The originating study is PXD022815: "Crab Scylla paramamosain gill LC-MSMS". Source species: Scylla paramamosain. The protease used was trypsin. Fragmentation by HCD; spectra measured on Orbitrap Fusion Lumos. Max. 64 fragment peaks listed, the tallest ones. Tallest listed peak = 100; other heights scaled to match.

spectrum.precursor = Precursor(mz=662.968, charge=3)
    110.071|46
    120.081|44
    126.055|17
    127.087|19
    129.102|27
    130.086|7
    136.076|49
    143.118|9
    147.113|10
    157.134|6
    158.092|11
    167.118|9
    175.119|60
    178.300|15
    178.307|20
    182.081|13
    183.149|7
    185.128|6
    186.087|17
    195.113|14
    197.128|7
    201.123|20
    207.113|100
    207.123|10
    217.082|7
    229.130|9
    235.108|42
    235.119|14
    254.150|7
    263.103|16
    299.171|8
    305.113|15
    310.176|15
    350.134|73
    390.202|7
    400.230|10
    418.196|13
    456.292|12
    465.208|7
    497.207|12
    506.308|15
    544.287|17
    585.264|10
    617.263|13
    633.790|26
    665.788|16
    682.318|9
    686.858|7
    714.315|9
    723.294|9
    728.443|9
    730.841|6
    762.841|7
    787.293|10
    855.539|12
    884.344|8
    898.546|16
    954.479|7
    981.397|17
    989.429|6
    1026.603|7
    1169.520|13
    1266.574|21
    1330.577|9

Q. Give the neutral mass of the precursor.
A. 1985.882 Da = 3 × (m/z − 1.00728).

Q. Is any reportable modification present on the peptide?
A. Yes, list oxidation on M9.

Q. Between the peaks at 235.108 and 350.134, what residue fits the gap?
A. Observed difference: 115.026. Matching residue: aspartate (D). Residue mass: 115.027.

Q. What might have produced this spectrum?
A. SFDIPPPPM[+15.9949]DESNPHYK
ID confidence: confident

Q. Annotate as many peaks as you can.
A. 110.071 is immonium H, 120.081 is immonium F, 129.102 is y1-H2O, 130.086 is y1-NH3, 136.076 is immonium Y, 147.113 is y1, 167.118 is internal-PP-CO, 195.113 is internal-PP, 207.113 is a2, 207.123 is internal-PH-CO, 217.082 is internal-ES, 235.108 is b2, 235.119 is internal-PH, 263.103 is internal-FD, 310.176 is y2, 350.134 is b3, 544.287 is y4, 585.264 is y10-CH4SO^2, 617.263 is y10^2, 633.790 is y11-CH4SO^2, 665.788 is y11^2, 682.318 is y12-CH4SO^2, 714.315 is y12^2, 730.841 is y13-CH4SO^2, 762.841 is y13^2, 989.429 is y8, 1169.520 is y10-CH4SO, 1266.574 is y11-CH4SO, 1330.577 is y11

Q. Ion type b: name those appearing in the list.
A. b2 and b3.

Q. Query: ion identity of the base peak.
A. It is a2 at m/z 207.113: the first 2 residues (SF), charge 1+, minus CO.

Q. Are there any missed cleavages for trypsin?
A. The peptide contains none.